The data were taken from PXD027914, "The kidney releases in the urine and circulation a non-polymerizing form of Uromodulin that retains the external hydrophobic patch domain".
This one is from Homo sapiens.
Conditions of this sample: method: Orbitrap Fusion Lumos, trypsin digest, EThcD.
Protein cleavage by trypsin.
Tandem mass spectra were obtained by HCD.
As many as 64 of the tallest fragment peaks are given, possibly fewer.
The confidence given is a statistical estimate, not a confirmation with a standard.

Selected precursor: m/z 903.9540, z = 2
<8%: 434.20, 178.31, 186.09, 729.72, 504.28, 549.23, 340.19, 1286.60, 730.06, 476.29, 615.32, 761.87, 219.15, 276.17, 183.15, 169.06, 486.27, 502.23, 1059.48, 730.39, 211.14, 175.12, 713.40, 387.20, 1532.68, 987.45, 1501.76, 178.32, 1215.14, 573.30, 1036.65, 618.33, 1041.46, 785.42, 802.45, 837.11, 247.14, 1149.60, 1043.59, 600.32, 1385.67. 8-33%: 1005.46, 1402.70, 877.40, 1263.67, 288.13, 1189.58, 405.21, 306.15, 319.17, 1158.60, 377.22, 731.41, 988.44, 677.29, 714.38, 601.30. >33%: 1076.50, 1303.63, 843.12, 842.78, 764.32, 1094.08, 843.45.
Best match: GTFVVNIAQLSQDDSGR (very strong, 99%)
Mods: none | Monoisotopic mass: 1805.8908 Da | Error: +1.5 ppm | Share of listed intensity explained: 64% | Backbone bonds with an ion: 13 of 16 | Protein: Polymeric immunoglobulin receptor (PIGR, P01833)
Peaks accounted for: 175.12 -> y1 | 219.15 -> internal FV-CO | 247.14 -> internal FV | 288.13 -> b3-H2O | 306.15 -> b3 | 319.17 -> y3 | 377.22 -> a4 | 387.20 -> b4-H2O | 405.21 -> b4 | 434.20 -> y4 | 476.29 -> a5 | 486.27 -> b5-H2O | 504.28 -> b5 | 549.23 -> y5 | 600.32 -> b6-H2O | 601.30 -> b6-NH3 | 618.33 -> b6 | 677.29 -> y6 | 713.40 -> b7-H2O | 714.38 -> b7-NH3 | 731.41 -> b7 | 764.32 -> y7 | 785.42 -> b8-NH3 | 802.45 -> b8 | 877.40 -> y8 | 987.45 -> y9-H2O | 988.44 -> y9-NH3 | 1005.46 -> y9 | 1043.59 -> b10 | 1059.48 -> y10-NH3 | 1076.50 -> y10 | 1189.58 -> y11 | 1286.60 -> y12-NH3 | 1303.63 -> y12 | 1385.67 -> y13-NH3 | 1402.70 -> y13 | 1501.76 -> y14